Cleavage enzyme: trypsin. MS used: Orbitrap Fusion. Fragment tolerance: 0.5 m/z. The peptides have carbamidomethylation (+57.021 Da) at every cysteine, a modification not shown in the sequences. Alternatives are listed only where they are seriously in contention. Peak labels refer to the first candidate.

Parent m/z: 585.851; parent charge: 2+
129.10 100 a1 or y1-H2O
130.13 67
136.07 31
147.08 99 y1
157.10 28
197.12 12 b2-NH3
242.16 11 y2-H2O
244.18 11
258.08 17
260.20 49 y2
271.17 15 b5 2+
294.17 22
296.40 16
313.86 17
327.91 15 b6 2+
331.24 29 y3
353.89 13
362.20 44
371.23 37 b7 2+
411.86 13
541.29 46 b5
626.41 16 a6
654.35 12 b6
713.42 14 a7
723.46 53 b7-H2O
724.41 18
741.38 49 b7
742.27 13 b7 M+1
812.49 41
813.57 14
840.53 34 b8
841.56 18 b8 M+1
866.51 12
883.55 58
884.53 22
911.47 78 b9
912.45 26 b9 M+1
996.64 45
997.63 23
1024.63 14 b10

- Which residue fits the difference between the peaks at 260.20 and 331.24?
  With a residue mass of 71.04, alanine (A) matches the gap of 71.04.

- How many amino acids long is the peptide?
  11 residues long.

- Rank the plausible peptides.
  1. RGVNNISVALK (prob. 99%)